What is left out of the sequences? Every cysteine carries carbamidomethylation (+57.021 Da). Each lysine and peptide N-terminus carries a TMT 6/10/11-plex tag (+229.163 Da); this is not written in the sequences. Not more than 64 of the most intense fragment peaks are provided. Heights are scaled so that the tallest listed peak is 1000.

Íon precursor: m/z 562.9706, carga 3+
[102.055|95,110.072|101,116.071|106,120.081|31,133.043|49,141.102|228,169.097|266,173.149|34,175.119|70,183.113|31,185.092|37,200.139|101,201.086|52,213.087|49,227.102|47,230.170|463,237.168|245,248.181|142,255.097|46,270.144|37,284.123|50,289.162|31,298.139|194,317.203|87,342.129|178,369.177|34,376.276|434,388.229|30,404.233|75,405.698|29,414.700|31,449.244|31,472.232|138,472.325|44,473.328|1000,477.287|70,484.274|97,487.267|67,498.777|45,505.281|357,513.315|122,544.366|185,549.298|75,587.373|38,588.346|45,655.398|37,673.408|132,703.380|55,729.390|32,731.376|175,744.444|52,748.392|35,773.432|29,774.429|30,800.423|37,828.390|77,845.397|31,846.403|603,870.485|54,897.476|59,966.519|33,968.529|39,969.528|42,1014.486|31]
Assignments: {"376.276": "y(1)", "473.328": "y(2)", "237.168": "y(2)(2+)", "544.366": "y(3)", "673.408": "y(4)", "744.444": "y(5)", "317.203": "b(1)", "404.233": "b(2)", "505.281": "b(3)", "731.376": "b(5)", "846.403": "b(6)", "1014.486": "b(8)", "655.398": "y(4)-H2O", "487.267": "b(3)-H2O", "828.390": "b(6)-H2O", "477.287": "a(3)", "703.380": "a(5)", "141.102": "internal PA-CO", "169.097": "internal PA", "185.092": "internal DP-CO", "201.086": "internal AE", "213.087": "internal DP", "227.102": "internal PE", "284.123": "internal DPA", "298.139": "internal PAE", "342.129": "internal PED", "369.177": "internal PAEA", "102.055": "immonium E", "230.170": "cleaved tag"}
Leading candidate: SSTPEDPAEAPK (confident, 99%)
Mods: only the fixed ones | Bond coverage: 10 of 11 | Order taken from the database: P4-E5

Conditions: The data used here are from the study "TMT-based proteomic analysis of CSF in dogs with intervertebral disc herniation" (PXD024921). The sample was prepared from Canis lupus familiaris. Sample conditions: material: cerebrospinal fluid; multiplexed groups: intervertebral disc herniation and healthy control, with pooled internal standard. The digest was prepared with trypsin. The mass spectrometer used for acquisition was Q Exactive Plus.